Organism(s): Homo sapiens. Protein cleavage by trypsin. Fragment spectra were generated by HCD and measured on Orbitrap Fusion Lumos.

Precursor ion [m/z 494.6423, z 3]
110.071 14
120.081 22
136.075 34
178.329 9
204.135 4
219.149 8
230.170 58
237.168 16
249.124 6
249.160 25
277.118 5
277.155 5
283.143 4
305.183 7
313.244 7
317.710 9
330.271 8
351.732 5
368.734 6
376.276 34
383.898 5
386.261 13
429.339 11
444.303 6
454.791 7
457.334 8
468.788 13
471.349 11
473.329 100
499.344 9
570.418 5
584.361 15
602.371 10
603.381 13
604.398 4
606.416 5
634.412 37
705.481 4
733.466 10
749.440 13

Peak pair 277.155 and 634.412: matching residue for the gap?
The interval measures 357.257 and matches lysine (K) with a TMT 6/10/11-plex tag, residue mass 357.258.

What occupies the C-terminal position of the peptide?
K = lysine.

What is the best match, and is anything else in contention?
YLK(tmt)VFEPK(tmt)
P(correct): 99%

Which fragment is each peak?
immonium F: 120.081
immonium Y: 136.075
intact tag: 230.170
y2²⁺: 237.168
int FE-CO: 249.124
a2: 249.160
int FE: 277.118
b2: 277.155
b3²⁺: 317.710
y1: 376.276
int K(tmt)V-CO: 429.339
int K(tmt)V: 457.334
int LK(tmt): 471.349
y2: 473.329
int LK(tmt)V: 570.418
y3-H2O: 584.361
y3: 602.371
y6²⁺: 603.381
a3: 606.416
b3: 634.412
y4: 749.440

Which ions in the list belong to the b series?
b2 and b3.

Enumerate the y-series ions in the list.
y1, y2, y3, y4 and y6.

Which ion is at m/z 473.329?
That peak, m/z 473.329, is y2: the last 2 residues (PK), charge 1+.